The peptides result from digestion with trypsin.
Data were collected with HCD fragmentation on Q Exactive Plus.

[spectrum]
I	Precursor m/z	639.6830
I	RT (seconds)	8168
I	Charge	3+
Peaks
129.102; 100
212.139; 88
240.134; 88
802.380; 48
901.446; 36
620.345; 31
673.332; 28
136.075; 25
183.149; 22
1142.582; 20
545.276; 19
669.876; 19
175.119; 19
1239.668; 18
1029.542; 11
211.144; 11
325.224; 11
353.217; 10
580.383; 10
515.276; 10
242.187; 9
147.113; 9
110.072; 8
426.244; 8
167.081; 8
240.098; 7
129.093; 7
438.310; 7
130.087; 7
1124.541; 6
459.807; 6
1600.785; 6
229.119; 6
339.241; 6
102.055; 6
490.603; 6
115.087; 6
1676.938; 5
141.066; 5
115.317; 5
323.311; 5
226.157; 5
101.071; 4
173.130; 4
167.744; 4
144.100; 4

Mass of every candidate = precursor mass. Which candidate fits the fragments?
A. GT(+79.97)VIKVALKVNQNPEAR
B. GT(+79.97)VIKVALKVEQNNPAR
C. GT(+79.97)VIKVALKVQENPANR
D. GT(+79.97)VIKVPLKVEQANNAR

The answer is D. Match counts for b and y ions: 4 for A, 4 for B, 4 for C and 10 for D.

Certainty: secure, 99%
Assignments:
- y1, 175.12
- y5, 545.28
- y6, 673.33
- y7, 802.38
- y8, 901.45
- y9, 1029.54
- y9^2, 515.28
- y11, 1239.67
- y11^2, 620.35
- y12^2, 669.88
- b2-H3PO4, 141.07
- b3-H3PO4, 240.13
- b4-H3PO4, 353.22
- b6-H3PO4, 580.38
- b9-H3PO4^2, 459.81
- int PL-CO, 183.15
- int PL, 211.14
- int VE, 229.12
- int IK, 242.19
- int KVP, 325.22
- int PLK, 339.24
- int IKVP, 438.31
- Q immonium, 101.07
- E immonium, 102.06